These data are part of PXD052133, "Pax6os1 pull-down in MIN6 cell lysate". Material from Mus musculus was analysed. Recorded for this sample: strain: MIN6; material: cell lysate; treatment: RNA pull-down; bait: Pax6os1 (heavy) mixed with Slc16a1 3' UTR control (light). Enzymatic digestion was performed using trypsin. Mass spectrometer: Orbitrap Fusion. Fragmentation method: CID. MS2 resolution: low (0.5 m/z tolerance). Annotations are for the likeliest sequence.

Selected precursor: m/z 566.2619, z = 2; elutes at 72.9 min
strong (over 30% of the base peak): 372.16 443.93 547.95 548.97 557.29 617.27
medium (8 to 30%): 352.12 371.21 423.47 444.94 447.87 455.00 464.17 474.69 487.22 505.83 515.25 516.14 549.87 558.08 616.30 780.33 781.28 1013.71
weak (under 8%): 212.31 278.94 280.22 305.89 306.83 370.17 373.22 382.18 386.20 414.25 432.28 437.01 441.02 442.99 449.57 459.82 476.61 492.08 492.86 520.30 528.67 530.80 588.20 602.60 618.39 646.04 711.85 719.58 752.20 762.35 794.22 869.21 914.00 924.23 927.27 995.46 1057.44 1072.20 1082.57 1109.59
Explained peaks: {"b3": 352.12, "y7 2+": 464.17, "a4": 487.22, "b4": 515.25, "y4": 516.14, "parent-H2O 2+": 557.29, "b5": 616.30, "y5": 617.27, "y5 isotope": 618.39, "y6-H2O": 762.35, "y6": 780.33, "y6 isotope": 781.28, "y8-NH3": 1057.44}
Candidate: GFFYTPM(+15.99)SR(+10.01) (0.98)
Formula: C46[13C]6H72N8[15N]4O14S | Theoretical neutral mass: 1130.5094 Da | Mass error: -0.2 ppm | Matched intensity: 29% | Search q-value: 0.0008 | From protein: Insulin-2 (Ins2, P01326) | Position in protein: 47-55 | Taxon: Mus musculus